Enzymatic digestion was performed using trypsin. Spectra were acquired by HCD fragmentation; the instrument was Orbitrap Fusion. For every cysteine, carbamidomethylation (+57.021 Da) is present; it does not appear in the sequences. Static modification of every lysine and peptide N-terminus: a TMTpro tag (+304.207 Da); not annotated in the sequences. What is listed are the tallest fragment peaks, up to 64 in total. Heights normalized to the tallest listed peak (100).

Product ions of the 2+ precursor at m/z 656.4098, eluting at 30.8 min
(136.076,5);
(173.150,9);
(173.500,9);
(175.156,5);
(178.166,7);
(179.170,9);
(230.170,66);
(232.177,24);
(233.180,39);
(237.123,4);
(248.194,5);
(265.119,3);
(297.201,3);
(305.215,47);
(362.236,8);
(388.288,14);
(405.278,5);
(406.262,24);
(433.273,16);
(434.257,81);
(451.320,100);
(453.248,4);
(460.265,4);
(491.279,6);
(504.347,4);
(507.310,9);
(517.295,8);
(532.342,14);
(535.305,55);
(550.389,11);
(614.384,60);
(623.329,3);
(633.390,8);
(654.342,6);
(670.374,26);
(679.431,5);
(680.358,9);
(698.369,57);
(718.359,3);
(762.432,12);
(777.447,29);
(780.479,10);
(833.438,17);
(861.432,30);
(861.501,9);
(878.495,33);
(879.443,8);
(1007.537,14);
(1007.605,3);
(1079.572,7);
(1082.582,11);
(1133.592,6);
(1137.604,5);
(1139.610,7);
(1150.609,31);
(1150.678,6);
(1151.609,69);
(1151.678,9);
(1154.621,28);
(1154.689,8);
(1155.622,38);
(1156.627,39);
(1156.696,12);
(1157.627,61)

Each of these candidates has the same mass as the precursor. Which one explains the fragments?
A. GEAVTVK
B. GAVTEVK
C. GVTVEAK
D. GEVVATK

B
Matching the b and y ions to the spectrum gives 6 for A, 10 for B, 3 for C and 4 for D.

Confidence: 0.99
Annotation:
305.215	intact tag
362.236	b1+
405.278	a2+
433.273	b2+
451.320	y1+
504.347	a3+
532.342	b3+
550.389	y2+
633.390	b4+
679.431	y3+
762.432	b5+
780.479	y4+
861.501	b6+